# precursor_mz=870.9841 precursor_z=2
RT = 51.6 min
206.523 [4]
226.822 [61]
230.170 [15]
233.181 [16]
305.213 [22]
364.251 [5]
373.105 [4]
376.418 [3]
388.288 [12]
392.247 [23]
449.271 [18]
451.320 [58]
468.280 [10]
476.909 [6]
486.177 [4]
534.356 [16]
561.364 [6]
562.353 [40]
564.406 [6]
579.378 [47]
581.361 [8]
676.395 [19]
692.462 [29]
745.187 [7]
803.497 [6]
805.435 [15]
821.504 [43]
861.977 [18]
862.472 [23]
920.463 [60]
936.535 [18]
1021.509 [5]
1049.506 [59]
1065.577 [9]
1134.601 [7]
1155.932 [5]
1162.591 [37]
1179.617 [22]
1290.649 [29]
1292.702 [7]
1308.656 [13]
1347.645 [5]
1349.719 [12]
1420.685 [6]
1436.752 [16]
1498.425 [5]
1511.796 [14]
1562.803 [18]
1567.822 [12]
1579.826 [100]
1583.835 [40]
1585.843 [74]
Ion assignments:
920.463	b6
1049.506	b7
451.320	y1
579.378	y2
821.504	y4
562.353	b3
1162.591	b8
1290.649	b9
692.462	y3
392.247	b1
862.472	precursor-NH3(2+)
305.213	tag ion
1179.617	y7
676.395	b4
936.535	y5
861.977	precursor-H2O(2+)
449.271	b2
534.356	a3
805.435	b5
1349.719	y9
1065.577	y6
1292.702	y8
1134.601	a8
561.364	y2-H2O
803.497	y4-H2O
1021.509	a7
364.251	a1
Top hit: (tmtpro)-SGLNEDEIQK(tmtpro) [very high]
Molecular formula: C62[13C]14H127N15[15N]4O26
Calculated mass: 1739.9551 Da
Mass error: -0.8 ppm
Bond coverage: 9 of 9
Precursor neutral mass: 1739.954 Da
Specificity: one end was not made by the enzyme
Residues the ladder does not order: none

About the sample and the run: The sample was digested using trypsin. Instrument = Orbitrap Fusion Lumos.